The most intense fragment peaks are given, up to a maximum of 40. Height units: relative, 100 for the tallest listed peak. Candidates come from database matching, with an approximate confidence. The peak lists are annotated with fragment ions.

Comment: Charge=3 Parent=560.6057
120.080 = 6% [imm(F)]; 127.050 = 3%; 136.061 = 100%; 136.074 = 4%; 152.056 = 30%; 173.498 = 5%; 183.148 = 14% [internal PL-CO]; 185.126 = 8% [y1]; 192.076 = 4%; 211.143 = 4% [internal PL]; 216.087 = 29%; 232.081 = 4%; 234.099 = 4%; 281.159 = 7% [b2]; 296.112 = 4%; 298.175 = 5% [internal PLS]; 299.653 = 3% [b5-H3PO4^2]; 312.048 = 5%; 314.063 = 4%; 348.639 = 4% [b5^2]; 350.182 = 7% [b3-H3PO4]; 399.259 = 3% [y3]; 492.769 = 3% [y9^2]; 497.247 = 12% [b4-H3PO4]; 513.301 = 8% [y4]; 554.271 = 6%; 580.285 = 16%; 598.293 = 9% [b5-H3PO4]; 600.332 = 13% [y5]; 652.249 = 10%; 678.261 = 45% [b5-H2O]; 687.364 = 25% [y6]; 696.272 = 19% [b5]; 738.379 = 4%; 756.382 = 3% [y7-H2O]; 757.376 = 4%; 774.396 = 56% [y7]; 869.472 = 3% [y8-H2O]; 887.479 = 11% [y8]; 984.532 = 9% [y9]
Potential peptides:
- R[Label:13C(6)15N(4)]NS[Phospho]FTPLSSSNTIR[Label:13C(6)15N(4)], probability 99%
Elemental formula: C54[13C]12H111N14[15N]8O26P
Calculated mass: 1678.7943 Da
Explained intensity: 54%
Backbone bonds with an ion: 9 of 13
Precursor neutral mass: 1678.795 Da

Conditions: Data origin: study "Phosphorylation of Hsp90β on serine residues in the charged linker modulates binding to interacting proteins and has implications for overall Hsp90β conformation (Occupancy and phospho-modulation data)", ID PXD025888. organism=Homo sapiens. The spectra were recorded on Orbitrap Fusion.